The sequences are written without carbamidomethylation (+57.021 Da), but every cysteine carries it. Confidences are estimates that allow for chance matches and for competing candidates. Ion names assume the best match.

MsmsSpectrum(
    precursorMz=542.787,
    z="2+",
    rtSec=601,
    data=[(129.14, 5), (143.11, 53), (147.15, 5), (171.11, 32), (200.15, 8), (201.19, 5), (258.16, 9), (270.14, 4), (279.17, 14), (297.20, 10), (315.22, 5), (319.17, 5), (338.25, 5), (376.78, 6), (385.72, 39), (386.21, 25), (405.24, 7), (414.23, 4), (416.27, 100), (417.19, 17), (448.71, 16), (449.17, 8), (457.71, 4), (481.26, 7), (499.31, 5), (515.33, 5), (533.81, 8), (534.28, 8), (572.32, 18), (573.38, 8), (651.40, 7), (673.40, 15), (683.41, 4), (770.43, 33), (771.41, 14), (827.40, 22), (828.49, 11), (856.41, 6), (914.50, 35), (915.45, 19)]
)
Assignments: y1-H2O (129.14) | a2 (143.11) | y1 (147.15) | b2 (171.11) | b3 (258.16) | b4-H2O (297.20) | b4 (315.22) | y3 (319.17) | y8-H2O 2+ (376.78) | y8 2+ (385.72) | y9-H2O 2+ (405.24) | y9 2+ (414.23) | y4 (416.27) | y4 isotope (417.19) | y10-H2O 2+ (448.71) | y10 2+ (457.71) | y5 (515.33) | precursor-H2O 2+ (533.81) | y6 (572.32) | y6 isotope (573.38) | b8-H2O (651.40) | y7 (673.40) | y8 (770.43) | y8 isotope (771.41) | y9 (827.40) | y9 isotope (828.49) | y10 (914.50) | y10 isotope (915.45)
Top hit: GLSGPTGVPGDK
Confidence: 0.99
Share of listed intensity explained: 84%; Cleavages seen: 9 of 11; Source protein: Collagen triple helix repeat (Nmar_0682, A9A489); Location: 347-358; Protein's organism: Nitrosopumilus maritimus; Neutral mass: 1083.559 Da

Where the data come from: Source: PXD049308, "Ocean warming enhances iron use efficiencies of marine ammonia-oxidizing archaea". The biological source of the sample is Nitrosopumilus maritimus SCM1. Enzyme used for proteolysis: trypsin. Acquired on Orbitrap Fusion. Fragment m/z values are accurate only to about 0.5.